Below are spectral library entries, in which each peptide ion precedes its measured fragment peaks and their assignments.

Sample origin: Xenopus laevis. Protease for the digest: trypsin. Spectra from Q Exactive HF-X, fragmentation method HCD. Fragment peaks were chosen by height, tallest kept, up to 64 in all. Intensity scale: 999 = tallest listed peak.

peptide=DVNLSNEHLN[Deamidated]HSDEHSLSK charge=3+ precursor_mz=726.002
110.071	99	H immonium
127.086	51	?
129.102	88	y1-H2O
133.076	188	?
142.086	56	?
169.097	38	?
170.081	28	?
183.112	32	?
187.107	999	a2
200.139	179	internal-NL-CO
213.542	74	?
213.556	134	?
215.102	271	b2
228.134	58	internal-NL
234.144	80	y2
301.628	66	?
301.648	64	?
329.145	283	b3
347.227	47	y3
356.026	29	?
434.260	113	y4
442.229	42	b4
450.766	30	?
514.300	45	?
571.318	42	y5
581.262	29	?
646.399	37	?
660.343	75	?
662.325	109	?
672.852	31	?
685.768	34	?
693.823	31	y12-H2O^2
694.777	41	?
696.292	50	?
700.360	39	y6
702.338	41	?
702.830	67	y12^2
751.319	39	?
758.852	45	?
766.861	39	?
786.626	29	?
794.833	44	b14-NH3^2
815.373	37	?
824.370	68	y14^2
858.881	47	y15-H2O^2
859.379	59	y15-NH3^2
864.878	30	?
867.887	302	y15^2
902.418	87	y8
915.426	29	y16-H2O^2
917.906	38	?
923.425	47	?
924.426	117	y16^2
924.927	158	y16^2 iso1
928.516	39	?
972.449	50	y17-H2O^2
972.932	131	y17-NH3^2
981.449	177	y17^2
1027.588	34	?
1039.483	50	y9
1154.509	82	y10
1267.594	39	y11
1319.674	94	?
2216.487	28	?
Estimated confidence: 95%

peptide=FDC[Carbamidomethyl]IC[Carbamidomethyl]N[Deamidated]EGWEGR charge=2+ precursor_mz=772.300
112.041	36	?
116.016	21	?
120.081	378	F immonium
129.102	87	?
130.065	22	?
133.043	460	C(cam) immonium
133.060	27	?
133.076	22	?
136.075	25	?
158.092	22	y1-NH3
159.091	18	W immonium
174.160	75	?
175.119	82	y1
183.112	23	?
217.097	55	?
229.100	19	?
232.140	293	y2
235.107	116	a2
246.127	301	internal-C[Carbamidomethyl]I-CO
248.069	19	internal-DC[Carbamidomethyl]-CO
263.102	171	b2
274.122	84	internal-C[Carbamidomethyl]I
276.064	143	internal-DC[Carbamidomethyl]
276.166	24	?
280.128	74	?
298.139	37	?
301.632	40	?
332.124	363	?
343.142	22	?
361.182	146	y3
389.147	29	internal-DC[Carbamidomethyl]I
395.138	101	a3
399.203	42	?
405.106	19	internal-C[Carbamidomethyl]N[Deamidated]E
417.213	51	?
423.133	581	b3
434.151	24	internal-C[Carbamidomethyl]IC[Carbamidomethyl]
445.209	83	?
490.209	26	?
492.152	20	?
495.688	18	y8-H2O^2
504.695	25	y8^2
508.221	36	a4
536.215	25	b4
547.262	60	y4
547.748	29	?
549.178	17	internal-DC[Carbamidomethyl]IC[Carbamidomethyl]
604.283	369	y5
692.383	20	?
715.315	50	y6-H2O
733.325	352	y6
754.372	22	?
831.329	20	y7-NH3
847.367	69	?
848.353	371	y7
917.376	21	?
990.376	54	y8-H2O
991.359	82	y8-NH3
1007.397	170	?
1008.383	999	y8
1120.487	45	?
1121.467	273	y9
1281.498	120	y10
1396.521	58	y11
Estimated confidence: 99%

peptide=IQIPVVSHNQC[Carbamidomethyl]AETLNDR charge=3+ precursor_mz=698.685
110.071	43	H immonium
129.102	19	?
131.118	177	?
169.133	114	internal-PV-CO
175.119	115	y1
183.149	13	internal-IP-CO
197.128	169	internal-PV
208.097	25	?
211.144	22	internal-IP
214.155	80	a2
225.098	51	internal-SH
225.123	158	b2-NH3
242.149	999	b2
252.108	12	internal-HN
296.197	69	internal-PVV
301.627	12	?
301.648	17	?
310.212	30	internal-IPV
339.140	15	internal-SHN
355.233	86	b3
365.217	15	?
383.228	32	internal-PVVS
404.188	44	y3
409.280	17	internal-IPVV
492.293	29	?
502.277	20	?
517.271	29	y4
520.286	46	internal-PVVSH
566.266	14	?
580.608	15	y15^3
580.941	26	y15^3 iso1
618.320	84	y5
634.331	27	internal-PVVSHN
670.787	12	y11-NH3^2
679.298	108	y11^2
713.809	13	y12-H2O^2
714.302	20	y12-NH3^2
722.814	137	y12^2
747.360	59	y6
762.390	23	?
763.340	14	y13-H2O^2
763.837	36	y13-NH3^2
772.347	121	y13^2
818.397	65	y7
821.880	50	y14^2
853.387	17	?
861.401	40	y15-H2O^2
861.897	95	y15-NH3^2
870.408	600	y15^2
918.442	22	y16-NH3^2
926.377	12	?
926.950	126	y16^2
978.428	82	y8
982.468	25	y17-NH3^2
1089.467	17	y9-NH3
1106.485	69	y9
1122.497	20	?
1203.508	14	y10-NH3
1220.530	181	y10
1357.589	66	y11
1444.620	123	y12
1543.690	36	y13
1565.695	14	?
1642.759	12	y14
Estimated confidence: 99%

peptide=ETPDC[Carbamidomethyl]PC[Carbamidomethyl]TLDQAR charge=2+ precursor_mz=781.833
102.743	98	?
127.087	352	?
148.269	101	?
156.334	110	?
158.964	306	?
173.103	123	?
175.119	239	y1
185.092	154	?
213.087	495	b2-H2O
249.483	106	?
254.112	129	?
301.638	809	?
345.123	219	?
373.117	333	internal-PDC[Carbamidomethyl]
374.215	144	y3
500.129	127	?
513.886	107	?
530.253	134	?
560.749	227	y9^2
610.328	111	?
663.767	136	?
664.243	155	?
666.786	411	y11^2
668.210	159	?
701.395	116	?
719.280	223	?
728.288	711	?
863.405	129	y7
876.263	123	?
891.871	123	?
910.509	174	?
960.454	999	y8
1120.483	202	y9
1235.511	167	y10
1408.734	250	?
1480.423	147	?
Estimated confidence: 99%